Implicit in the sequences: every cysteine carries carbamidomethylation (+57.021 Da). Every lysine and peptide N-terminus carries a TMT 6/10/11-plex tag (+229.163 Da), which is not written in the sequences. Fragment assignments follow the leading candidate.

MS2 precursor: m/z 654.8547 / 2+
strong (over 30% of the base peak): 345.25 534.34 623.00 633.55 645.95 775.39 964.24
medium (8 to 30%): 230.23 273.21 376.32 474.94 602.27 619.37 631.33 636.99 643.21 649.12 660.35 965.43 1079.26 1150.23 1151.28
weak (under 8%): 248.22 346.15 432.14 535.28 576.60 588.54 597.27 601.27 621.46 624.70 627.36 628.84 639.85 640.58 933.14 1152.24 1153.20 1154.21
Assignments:
- y1, 376.32
- y3, 534.34
- b1, 345.25
- b4, 660.35
- b5, 775.39
- y4-H2O, 631.33
- precursor-H2O²⁺, 645.95
- y3 13C, 535.28
Top candidate: DVESDSAK (speculative, 35%); or N(deam)SLDDSAK (speculative, 25%); or another sequence or form (tentative, 40%)
Another sequence also explains some of the peaks.
Measured neutral mass: 1307.695 Da

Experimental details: The analysed material came from Homo sapiens. For digestion, trypsin was used. Measured on Orbitrap Fusion (CID). Fragment tolerance: 0.5 m/z.